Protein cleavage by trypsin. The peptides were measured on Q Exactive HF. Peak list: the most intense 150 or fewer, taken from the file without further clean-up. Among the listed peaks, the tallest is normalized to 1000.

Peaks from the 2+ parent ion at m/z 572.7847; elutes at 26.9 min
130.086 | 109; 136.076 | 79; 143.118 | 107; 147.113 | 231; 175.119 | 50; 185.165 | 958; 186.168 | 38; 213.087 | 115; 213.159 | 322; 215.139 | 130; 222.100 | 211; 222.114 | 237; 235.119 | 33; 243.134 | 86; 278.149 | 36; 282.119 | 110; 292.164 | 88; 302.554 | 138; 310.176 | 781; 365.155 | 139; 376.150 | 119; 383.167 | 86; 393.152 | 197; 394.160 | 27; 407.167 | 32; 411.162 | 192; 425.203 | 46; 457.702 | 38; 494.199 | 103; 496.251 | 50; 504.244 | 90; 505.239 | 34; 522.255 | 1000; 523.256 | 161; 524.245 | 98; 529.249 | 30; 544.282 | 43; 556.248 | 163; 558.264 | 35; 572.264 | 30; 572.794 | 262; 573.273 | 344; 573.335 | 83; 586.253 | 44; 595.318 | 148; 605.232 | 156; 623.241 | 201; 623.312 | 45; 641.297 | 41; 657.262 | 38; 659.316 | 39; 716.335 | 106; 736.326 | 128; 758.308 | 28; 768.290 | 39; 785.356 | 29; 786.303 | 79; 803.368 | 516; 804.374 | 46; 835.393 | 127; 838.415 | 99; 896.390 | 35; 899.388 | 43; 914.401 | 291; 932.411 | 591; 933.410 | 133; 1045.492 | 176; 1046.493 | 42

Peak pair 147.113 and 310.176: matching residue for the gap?
Observed difference: 163.063. Matching residue: tyrosine (Y). Residue mass: 163.063.

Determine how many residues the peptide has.
It contains 10 residues.

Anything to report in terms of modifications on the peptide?
No modifications to list.

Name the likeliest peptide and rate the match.
VLESGHPDYK
Reliability: secure, 99%

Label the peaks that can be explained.
ion	m/z
y_1-NH3	130.086
immonium Y	136.076
y_1	147.113
a_2	185.165
a_2 isotope	186.168
internal PD	213.087
b_2	213.159
internal LE-CO	215.139
internal HP	235.119
internal LE	243.134
internal SGH	282.119
y_2-H2O	292.164
y_2	310.176
internal PDY	376.150
internal GHPD	407.167
internal ESGH	411.162
y_3	425.203
y_8-H2O++	457.702
y_4-H2O	504.244
y_4	522.255
y_4 isotope	523.256
a_6	595.318
b_6	623.312
y_5	659.316
y_6	716.335
y_7-H2O	785.356
y_7	803.368
y_7 isotope	804.374
b_8	835.393
y_8-H2O	914.401
y_8	932.411
y_8 isotope	933.410
y_9	1045.492
y_9 isotope	1046.493

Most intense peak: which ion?
The peak at m/z 522.255 is assigned to y_4, which represents the last 4 residues (PDYK), charge 1+.

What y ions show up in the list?
y1, y2, y3, y4, y5, y6, y7, y8 and y9.